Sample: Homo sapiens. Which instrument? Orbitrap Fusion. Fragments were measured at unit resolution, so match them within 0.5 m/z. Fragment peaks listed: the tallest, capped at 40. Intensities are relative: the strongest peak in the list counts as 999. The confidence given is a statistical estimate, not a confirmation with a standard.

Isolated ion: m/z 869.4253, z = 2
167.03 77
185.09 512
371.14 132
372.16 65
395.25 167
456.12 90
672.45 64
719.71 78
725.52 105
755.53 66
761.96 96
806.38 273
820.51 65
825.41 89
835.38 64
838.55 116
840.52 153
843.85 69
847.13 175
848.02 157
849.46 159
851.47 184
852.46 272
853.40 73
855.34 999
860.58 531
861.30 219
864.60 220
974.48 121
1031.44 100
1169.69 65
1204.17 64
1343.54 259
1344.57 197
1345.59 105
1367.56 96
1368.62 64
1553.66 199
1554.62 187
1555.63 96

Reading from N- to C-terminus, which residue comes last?
The residue is arginine (R).

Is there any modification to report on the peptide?
Modified: yes (a heavy SILAC label on R4 and a heavy SILAC label on R16).

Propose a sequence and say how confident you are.
GGNR[Label:13C(6)15N(4)]PNTGPLYTEADR[Label:13C(6)15N(4)] (confident, 99%)

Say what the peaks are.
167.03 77 y1-18
185.09 512 y1
371.14 132 y3
372.16 65 unassigned
395.25 167 b4
456.12 90 unassigned
672.45 64 y12^2
719.71 78 b14^2
725.52 105 unassigned
755.53 66 y13^2
761.96 96 unassigned
806.38 273 unassigned
820.51 65 unassigned
825.41 89 unassigned
835.38 64 unassigned
838.55 116 unassigned
840.52 153 unassigned
843.85 69 unassigned
847.13 175 unassigned
848.02 157 unassigned
849.46 159 unassigned
851.47 184 unassigned
852.46 272 unassigned
853.40 73 unassigned
855.34 999 unassigned
860.58 531 parent-18^2
861.30 219 b9
864.60 220 unassigned
974.48 121 b10 or y8
1031.44 100 y9
1169.69 65 unassigned
1204.17 64 unassigned
1343.54 259 y12
1344.57 197 y12 13C
1345.59 105 unassigned
1367.56 96 b13
1368.62 64 b13 13C
1553.66 199 b15
1554.62 187 b15 13C
1555.63 96 unassigned